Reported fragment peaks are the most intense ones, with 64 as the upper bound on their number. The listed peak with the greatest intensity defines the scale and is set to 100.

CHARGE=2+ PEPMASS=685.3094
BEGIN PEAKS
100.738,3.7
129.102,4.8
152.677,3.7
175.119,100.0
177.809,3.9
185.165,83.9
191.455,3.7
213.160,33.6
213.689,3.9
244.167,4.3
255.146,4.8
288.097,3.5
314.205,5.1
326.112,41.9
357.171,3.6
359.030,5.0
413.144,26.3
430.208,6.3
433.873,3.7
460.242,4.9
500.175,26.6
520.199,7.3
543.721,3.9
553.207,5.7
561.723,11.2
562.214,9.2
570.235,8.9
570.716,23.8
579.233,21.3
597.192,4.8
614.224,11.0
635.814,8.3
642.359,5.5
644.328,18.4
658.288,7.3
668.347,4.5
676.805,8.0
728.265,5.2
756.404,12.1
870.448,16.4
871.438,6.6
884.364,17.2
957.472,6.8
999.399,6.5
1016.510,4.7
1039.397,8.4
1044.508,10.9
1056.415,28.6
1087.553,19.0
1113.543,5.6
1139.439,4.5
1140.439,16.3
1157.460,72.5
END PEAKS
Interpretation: LVTGDRNNSSC(triox)R (confidence 0.90)
Chemical formula: C50H88N20O23S; Mass error: -0.7 ppm; Explained intensity: 80%; Bond coverage: 10 of 11; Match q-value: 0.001; Order not fixed by the main ion series: L1-V2
Fragment matches:
y1	175.119
y2	326.112
y3	413.144
y4	500.175
y5	614.224
y6	728.265
y7	884.364
y8	999.399
y9	1056.415
y10	1157.460
y10(2+)	579.233
b2	213.160
b3	314.205
b6	642.359
b7	756.404
b8	870.448
b9	957.472
b10	1044.508
y5-17	597.192
y9-17	1039.397
y9-17(2+)	520.199
y10-18	1139.439
y10-17	1140.439
y10-18(2+)	570.235
y10-17(2+)	570.716
a2	185.165
a10	1016.510
p-17(2+)	676.805
TGDR internal	430.208

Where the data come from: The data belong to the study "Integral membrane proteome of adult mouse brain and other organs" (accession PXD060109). The sample was prepared from Mus musculus. The digestion used trypsin.